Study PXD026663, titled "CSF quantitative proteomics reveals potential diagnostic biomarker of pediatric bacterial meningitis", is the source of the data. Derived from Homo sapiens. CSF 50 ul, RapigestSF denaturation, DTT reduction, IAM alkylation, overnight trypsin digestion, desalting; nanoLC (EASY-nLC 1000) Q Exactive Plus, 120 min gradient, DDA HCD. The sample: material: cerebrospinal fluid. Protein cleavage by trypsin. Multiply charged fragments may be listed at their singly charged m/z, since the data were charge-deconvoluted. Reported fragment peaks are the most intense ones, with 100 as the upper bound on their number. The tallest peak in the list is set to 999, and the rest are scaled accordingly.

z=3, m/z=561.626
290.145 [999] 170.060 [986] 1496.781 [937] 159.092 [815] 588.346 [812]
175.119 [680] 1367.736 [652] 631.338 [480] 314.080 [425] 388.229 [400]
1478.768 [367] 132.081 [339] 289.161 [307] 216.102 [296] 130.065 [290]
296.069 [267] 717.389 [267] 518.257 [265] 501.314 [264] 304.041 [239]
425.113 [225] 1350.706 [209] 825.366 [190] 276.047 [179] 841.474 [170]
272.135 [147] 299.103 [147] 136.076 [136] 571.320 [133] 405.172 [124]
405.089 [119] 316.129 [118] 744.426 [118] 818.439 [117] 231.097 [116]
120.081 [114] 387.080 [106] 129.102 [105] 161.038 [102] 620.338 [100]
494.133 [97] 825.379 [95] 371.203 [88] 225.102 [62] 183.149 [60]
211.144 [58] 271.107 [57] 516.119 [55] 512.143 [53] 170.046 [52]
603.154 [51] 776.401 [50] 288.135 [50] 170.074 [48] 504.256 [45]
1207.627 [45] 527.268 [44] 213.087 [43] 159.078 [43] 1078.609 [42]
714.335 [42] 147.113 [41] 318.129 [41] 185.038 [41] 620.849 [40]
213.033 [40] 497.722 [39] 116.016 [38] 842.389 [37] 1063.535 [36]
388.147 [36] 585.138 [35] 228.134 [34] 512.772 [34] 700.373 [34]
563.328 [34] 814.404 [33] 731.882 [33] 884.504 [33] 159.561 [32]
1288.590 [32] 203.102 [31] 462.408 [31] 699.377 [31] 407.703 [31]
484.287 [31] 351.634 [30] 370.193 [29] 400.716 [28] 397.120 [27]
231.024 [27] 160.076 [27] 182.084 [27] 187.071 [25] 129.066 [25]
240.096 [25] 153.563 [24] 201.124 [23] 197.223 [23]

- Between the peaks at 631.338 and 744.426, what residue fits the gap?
  Between the peaks lies a gap of 113.088, matching leucine or isoleucine (L/I), for which the residue mass is 113.084.

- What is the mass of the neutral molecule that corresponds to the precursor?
  1681.856 Da, which is the difference m/z − 1.00728 multiplied by 3.

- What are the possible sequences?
  WEQNRQPLLLDDR (99%)

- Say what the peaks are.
  175.119 -> y1; 290.145 -> y2; 405.172 -> y3; 518.257 -> y4; 631.338 -> y5; 744.426 -> y6; 841.474 -> y7; 563.328 -> y9++; 620.338 -> y10++; 1367.736 -> y11; 1496.781 -> y12; 316.129 -> b2; 714.335 -> b5; 842.389 -> b6; 272.135 -> y2-H2O; 388.147 -> y3-NH3; 1350.706 -> y11-NH3; 1478.768 -> y12-H2O; 825.366 -> b6-NH3; 288.135 -> a2; 183.149 -> PL-CO internal; 211.144 -> PL internal; 527.268 -> QNRQ internal; 159.092 -> Imm-W

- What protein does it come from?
  Neogenin (NEO1, Q92859), residues 185 to 197.

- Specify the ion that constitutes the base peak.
  It is y2 at m/z 290.145: the last 2 residues (DR), charge 1+.